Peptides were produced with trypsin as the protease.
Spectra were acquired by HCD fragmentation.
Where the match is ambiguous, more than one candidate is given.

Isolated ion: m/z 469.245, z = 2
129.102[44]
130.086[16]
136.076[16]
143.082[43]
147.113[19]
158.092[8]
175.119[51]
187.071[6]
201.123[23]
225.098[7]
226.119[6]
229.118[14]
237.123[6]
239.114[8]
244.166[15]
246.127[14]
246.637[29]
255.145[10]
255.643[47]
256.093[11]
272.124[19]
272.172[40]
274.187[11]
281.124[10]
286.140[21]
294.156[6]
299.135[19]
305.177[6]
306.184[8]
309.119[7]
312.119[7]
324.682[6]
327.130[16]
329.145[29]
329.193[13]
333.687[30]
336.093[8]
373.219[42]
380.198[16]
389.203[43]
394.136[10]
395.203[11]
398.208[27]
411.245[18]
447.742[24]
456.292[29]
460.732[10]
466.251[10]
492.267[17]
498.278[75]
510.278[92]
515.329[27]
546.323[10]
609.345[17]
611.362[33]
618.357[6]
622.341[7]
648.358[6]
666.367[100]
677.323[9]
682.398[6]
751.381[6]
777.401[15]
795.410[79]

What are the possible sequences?
[Carbamyl]-VEGVHTPR
Conf.: 99%
Alternative assignments: none

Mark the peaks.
{"b1+": 143.08, "y1-NH3+": 158.09, "y1+": 175.12, "int(EG)": 187.07, "int(HT)": 239.11, "y4-H2O++": 246.64, "y2-NH3+": 255.15, "y4++": 255.64, "b2+": 272.12, "y2+": 272.17, "int(EGV)": 286.14, "int(GVH)": 294.16, "y5++": 305.18, "y6-H2O++": 324.68, "b3+": 329.15, "y6++": 333.69, "y3+": 373.22, "y7-H2O++": 389.20, "int(GVHT)": 395.20, "y7++": 398.21, "precursor-NH3++": 460.73, "y4-H2O+": 492.27, "y4+": 510.28, "y5+": 609.35, "y6-H2O+": 648.36, "y6+": 666.37, "y7-H2O+": 777.40, "y7+": 795.41}

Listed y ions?
y1, y2, y3, y4, y5, y6 and y7.

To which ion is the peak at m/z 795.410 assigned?
m/z 795.410, ion y7+, the last 7 residues (EGVHTPR), charge 1+.